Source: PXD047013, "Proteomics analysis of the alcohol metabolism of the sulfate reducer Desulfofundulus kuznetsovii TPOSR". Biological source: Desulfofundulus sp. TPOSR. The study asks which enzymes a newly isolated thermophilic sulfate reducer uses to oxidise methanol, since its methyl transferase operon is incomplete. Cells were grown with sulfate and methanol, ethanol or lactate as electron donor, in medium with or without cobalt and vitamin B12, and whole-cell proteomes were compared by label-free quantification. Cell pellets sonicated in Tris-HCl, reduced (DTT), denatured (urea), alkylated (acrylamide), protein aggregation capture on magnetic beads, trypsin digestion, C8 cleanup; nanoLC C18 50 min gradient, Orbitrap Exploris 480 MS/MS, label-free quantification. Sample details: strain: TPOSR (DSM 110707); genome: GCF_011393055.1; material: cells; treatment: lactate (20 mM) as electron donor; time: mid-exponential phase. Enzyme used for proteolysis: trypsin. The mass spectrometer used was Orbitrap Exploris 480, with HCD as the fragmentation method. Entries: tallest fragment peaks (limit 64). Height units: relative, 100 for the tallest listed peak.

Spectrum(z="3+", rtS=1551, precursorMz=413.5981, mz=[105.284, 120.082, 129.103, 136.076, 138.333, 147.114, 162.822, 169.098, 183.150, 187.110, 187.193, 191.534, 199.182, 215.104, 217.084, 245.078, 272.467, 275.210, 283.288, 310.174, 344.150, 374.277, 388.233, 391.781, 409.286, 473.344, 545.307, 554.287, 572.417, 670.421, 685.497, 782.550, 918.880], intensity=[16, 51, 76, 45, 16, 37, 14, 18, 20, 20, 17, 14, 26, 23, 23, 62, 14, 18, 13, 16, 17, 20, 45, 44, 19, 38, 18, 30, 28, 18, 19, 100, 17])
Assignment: VDELPLVVVKK (confidence 0.99)
Calculated monoisotopic mass: 1237.7646 Da
Precursor mass error: +6.4 ppm
Bonds covered: 9 of 10
Measured neutral mass: 1237.772 Da
Fragment matches:
147.11	y1
275.21	y2
374.28	y3
473.34	y4
572.42	y5
685.50	y6
782.55	y7
391.78	y7++
215.10	b2
344.15	b3
554.29	b5
129.10	y1-H2O
187.11	a2
217.08	int(DE-CO)
245.08	int(DE)
409.29	int(PLVV)